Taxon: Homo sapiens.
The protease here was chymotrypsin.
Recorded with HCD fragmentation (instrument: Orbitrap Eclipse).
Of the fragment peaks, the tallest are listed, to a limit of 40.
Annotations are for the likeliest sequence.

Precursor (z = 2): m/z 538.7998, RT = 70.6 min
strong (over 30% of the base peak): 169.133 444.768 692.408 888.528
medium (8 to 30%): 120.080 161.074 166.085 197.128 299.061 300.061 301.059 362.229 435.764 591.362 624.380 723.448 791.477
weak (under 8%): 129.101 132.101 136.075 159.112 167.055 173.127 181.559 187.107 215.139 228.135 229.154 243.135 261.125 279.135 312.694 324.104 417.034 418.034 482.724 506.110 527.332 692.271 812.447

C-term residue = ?
It is phenylalanine (F).

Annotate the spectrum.
166.085 [y1] | 591.362 [y5] | 692.408 [y6] | 791.477 [y7] | 888.528 [y8] | 444.768 [y8(2+)] | 812.447 [b8] | 435.764 [y8-18(2+)] | 161.074 [a2] | 169.133 [internal PV-28] | 197.128 [internal PV] | 624.380 [internal PVTARV] | 120.080 [immonium F]

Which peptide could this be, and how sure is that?
- GMPVTARVVF, probability 0.99